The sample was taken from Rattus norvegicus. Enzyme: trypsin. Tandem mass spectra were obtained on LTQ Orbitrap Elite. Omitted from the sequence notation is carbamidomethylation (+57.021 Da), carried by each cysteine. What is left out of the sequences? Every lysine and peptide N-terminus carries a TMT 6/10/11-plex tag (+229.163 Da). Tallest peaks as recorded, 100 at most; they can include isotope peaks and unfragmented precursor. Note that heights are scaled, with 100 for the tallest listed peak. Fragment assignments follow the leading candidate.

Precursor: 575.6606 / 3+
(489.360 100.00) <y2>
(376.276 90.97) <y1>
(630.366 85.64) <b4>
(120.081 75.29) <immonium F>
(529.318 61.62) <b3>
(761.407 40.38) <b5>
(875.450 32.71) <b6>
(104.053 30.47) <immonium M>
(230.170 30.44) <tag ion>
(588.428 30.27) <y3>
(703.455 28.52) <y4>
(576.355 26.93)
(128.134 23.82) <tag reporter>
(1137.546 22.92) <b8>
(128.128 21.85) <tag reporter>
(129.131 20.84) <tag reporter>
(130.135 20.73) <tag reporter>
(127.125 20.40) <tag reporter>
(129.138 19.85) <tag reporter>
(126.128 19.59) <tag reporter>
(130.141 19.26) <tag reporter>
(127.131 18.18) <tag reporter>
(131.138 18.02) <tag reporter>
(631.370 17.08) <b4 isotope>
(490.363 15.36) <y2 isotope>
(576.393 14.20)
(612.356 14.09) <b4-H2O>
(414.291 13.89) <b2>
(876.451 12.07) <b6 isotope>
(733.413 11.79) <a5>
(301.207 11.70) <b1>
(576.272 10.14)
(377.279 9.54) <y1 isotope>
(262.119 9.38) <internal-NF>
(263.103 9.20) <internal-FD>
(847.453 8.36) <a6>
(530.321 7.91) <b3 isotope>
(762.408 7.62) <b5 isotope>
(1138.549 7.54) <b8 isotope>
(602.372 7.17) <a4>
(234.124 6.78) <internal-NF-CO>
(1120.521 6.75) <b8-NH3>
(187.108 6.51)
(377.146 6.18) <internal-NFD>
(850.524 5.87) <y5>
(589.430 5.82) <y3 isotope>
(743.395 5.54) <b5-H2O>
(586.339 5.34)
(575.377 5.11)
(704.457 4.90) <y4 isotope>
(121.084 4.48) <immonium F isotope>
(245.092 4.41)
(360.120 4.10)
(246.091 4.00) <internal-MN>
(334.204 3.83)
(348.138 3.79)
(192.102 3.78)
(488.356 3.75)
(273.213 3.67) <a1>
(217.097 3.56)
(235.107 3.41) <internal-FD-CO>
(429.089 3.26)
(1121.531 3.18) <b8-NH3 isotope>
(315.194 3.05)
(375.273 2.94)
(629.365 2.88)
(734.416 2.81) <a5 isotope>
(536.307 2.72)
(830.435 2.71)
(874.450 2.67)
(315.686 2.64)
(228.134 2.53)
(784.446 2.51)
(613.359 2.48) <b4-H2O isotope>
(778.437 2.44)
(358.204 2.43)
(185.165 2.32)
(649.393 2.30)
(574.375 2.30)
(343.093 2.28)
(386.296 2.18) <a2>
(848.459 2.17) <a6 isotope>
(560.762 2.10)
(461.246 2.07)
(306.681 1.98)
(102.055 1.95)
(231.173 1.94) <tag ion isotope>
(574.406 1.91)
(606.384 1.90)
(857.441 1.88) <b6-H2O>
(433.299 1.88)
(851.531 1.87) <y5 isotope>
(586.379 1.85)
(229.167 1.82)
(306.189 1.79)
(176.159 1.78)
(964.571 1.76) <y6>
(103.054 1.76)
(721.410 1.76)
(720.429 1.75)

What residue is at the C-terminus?
Lysine, written K.

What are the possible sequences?
ALDTMNFDVIK
Assignment confidence: 99%

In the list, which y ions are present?
y1, y2, y3, y4, y5 and y6.